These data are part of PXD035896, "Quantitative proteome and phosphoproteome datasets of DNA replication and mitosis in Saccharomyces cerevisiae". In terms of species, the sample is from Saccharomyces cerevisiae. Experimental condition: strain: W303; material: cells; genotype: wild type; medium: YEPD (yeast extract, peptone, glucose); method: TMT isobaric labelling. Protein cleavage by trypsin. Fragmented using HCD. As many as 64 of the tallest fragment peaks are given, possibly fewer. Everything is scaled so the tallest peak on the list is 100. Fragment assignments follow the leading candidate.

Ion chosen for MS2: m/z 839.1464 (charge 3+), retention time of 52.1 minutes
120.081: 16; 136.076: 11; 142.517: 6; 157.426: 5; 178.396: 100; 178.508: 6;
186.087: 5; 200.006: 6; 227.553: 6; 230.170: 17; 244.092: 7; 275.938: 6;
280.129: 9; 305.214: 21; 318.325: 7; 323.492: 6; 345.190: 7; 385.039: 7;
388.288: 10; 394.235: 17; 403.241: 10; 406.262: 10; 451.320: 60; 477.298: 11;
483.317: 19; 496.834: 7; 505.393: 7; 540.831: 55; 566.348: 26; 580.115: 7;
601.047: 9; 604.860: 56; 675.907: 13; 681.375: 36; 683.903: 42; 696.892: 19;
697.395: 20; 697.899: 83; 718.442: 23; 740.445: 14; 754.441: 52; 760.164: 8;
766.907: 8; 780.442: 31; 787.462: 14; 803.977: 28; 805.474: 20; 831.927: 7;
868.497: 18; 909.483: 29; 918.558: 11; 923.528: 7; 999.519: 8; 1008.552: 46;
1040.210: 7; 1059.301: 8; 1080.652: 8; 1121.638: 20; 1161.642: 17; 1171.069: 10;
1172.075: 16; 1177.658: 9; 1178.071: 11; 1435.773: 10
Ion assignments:
451.32  y1 +K(tmtpro)
566.35  y2 +D
681.38  y3 +D
780.44  y4 +V
909.48  y5 +E
1008.55  y6 +V
1121.64  y7 +L
1435.77  y9 +QW
483.32  b3++ +(tmtpro)-K(tmtpro)LD
1080.65  b4 +D
540.83  b4++
604.86  b5++ +Q
697.90  b6++ +W
754.44  b7++ +L
803.98  b8++ +V
868.50  b9++ +E
244.09  DQ internal
305.21  cleaved tag
Proposed sequence: (tmtpro)-K(tmtpro)LDDQWLVEVDDK(tmtpro) (prob. 0.99)
Explained intensity: 50%
Protein: Regulator of ribosome biosynthesis (RRS1, Q08746)
Position in protein: 153-165
Protein's organism: Saccharomyces cerevisiae